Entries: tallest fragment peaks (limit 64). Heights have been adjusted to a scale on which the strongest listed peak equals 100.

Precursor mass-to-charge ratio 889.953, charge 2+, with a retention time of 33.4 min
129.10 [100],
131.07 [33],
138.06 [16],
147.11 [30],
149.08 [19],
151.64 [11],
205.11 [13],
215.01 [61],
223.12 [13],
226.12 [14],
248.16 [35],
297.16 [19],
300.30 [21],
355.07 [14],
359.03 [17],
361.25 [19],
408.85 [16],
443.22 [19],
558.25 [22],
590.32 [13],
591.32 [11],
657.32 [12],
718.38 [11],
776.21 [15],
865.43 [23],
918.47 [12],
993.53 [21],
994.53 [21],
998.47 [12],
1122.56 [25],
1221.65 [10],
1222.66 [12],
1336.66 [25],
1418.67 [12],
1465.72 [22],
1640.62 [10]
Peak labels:
147.11: y1
248.16: y2
361.25: y3
590.32: y5
718.38: y6
865.43: y7
993.53: y8
1122.56: y9
1221.65: y10
1336.66: y11
1465.72: y12
443.22: b4
558.25: b5
657.32: b6
1418.67: b12
129.10: y1-H2O
297.16: b3-NH3
994.53: y8 isotope
1222.66: y10 isotope
First choice: ANKEDVEKFQNDLTK
Assignment confidence: secure
Molecular formula: C76H123N21O28 | Bonds covered: 11 of 14 | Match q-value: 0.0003 | Protein match: Phosphoglycerate kinase (PGK, P27362) | Position in protein: 141-155 | Protein's organism: Plasmodium falciparum | Observed mass: 1777.891 Da

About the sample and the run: The biological material was derived from Plasmodium falciparum 3D7. Sample details: strain: 3D7. Enzymatic digestion was performed using trypsin. Acquired on Q Exactive HF-X with HCD.